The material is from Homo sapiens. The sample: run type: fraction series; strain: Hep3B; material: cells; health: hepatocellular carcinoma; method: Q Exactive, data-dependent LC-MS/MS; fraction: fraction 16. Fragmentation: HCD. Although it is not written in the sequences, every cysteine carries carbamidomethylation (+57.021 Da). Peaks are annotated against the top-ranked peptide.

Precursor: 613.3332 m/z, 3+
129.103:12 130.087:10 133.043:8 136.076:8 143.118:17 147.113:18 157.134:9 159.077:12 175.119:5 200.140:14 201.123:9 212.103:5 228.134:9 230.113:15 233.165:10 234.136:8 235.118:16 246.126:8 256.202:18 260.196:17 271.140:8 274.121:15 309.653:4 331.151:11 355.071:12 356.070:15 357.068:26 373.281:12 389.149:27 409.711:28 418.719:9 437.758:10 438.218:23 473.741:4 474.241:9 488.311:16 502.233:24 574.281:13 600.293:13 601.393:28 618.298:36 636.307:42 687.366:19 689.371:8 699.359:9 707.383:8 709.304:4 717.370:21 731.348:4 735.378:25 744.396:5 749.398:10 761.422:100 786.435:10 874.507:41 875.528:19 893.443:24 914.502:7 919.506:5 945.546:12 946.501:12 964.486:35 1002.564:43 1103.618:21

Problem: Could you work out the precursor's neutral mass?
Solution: It is 1836.978 Da, since (m/z − 1.00728) × 3 gives that value.

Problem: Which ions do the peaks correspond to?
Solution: y1 147.113, y2 260.196, y3 373.281, y4 488.311, y5 601.393, y6 761.422, y7 874.507, y7^2 437.758, y8 945.546, y9 1002.564, y10 1103.618, b2 235.118, b6 636.307, b7 735.378, b8^2 418.719, b9 893.443, b10 964.486, y1-H2O 129.103, y1-NH3 130.087, y6-NH3 744.396, b3-H2O 331.151, b6-H2O 618.298, b6-H2O^2 309.653, b7-H2O 717.370, b8-H2O^2 409.711, b9-H2O^2 438.218, b10-H2O^2 473.741, a7 707.383, TG internal 159.077, NI-CO internal 200.140, IS internal 201.123, PN internal 212.103, NI internal 228.134, TGA internal 230.113, IC-CO internal 246.126, IC internal 274.121, CLD internal 389.149, ICLD internal 502.233, Imm-C(cam) 133.043

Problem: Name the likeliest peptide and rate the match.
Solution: HPNISSVTGAICLDILK
Certainty: 99%

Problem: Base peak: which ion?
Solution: m/z 761.422 = y6; the last 6 residues (CLDILK), charge 1+.

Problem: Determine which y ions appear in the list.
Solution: y1, y2, y3, y4, y5, y6, y7, y8, y9 and y10.

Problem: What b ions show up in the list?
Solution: b2, b6, b7, b8, b9 and b10.

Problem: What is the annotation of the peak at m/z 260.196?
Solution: Ion: y2. m/z: 260.196. Corresponds to the last 2 residues (LK), charge 1+.